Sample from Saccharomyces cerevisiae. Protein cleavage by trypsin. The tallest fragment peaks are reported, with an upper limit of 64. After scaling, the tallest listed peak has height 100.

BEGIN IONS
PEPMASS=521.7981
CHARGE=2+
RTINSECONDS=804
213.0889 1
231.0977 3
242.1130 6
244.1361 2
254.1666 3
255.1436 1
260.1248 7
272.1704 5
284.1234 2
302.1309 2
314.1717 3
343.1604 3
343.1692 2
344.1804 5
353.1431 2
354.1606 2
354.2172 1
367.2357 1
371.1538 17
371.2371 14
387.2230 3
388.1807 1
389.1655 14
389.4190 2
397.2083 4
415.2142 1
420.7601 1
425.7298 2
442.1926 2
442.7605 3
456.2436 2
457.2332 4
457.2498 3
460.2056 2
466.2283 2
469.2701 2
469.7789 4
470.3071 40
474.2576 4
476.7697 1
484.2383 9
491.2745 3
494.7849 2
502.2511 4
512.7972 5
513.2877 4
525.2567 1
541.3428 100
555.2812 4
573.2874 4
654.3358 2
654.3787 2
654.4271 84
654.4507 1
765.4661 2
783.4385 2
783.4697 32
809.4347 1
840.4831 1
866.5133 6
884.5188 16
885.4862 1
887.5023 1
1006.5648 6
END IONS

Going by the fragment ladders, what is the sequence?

At charge 2+, a precursor m/z of 521.7981 gives a neutral mass of 1041.582 Da.

y series read C-terminus first; origin at water plus a proton (19.018):
y2 272.1704: +253.1526 = a mass that would fit P + R
y3 371.2371: +99.0667 = V
y4 470.3071: +99.0700 = V
y5 541.3428: +71.0357 = A
y6 654.4271: +113.0843 = L/I
y7 783.4697: +129.0426 = E
y8 884.5188: +101.0491 = T
From the final y ion to the whole peptide (MH+): 158.07 = a mass that would fit A + S, or G + T

b ladder, starting at 1.007 for a proton, read from the N-terminus:
b(n) 260.1248: +259.1175 = a mass that would fit C(+57.02) + V, or K + M, or M + Q
b(n) 389.1655: +129.0407 = E
b(n) 502.2511: +113.0856 = L/I
b(n) 573.2874: +71.0363 = A

Sequence with mass gaps: [158.07]TELAVV[253.1526]. Any L could be I.

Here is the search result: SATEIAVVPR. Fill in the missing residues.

158.07: SA, 158.069 by calculation
253.1526: PR, 253.154 by calculation
Its calculated mass is 1041.582 Da, and the precursor gives 1041.582.

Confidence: confident, 99%
Annotation: 231.0977 internal-TE; 242.1130 b3-H2O+; 255.1436 y2-NH3+; 260.1248 b3+; 272.1704 y2+; 314.1717 internal-EIA; 344.1804 internal-TEI; 354.2172 y3-NH3+; 367.2357 internal-AVVP; 371.1538 b4-H2O+; 371.2371 y3+; 389.1655 b4+; 415.2142 internal-ATEI; 442.7605 y8++; 469.2701 y9-H2O++; 470.3071 y4+; 474.2576 a5+; 484.2383 b5-H2O+; 502.2511 b5+; 512.7972 parent-H2O++; 513.2877 parent-NH3++; 541.3428 y5+; 555.2812 b6-H2O+; 573.2874 b6+; 654.3358 b7-H2O+; 654.4271 y6+; 765.4661 y7-H2O+; 783.4697 y7+; 866.5133 y8-H2O+; 884.5188 y8+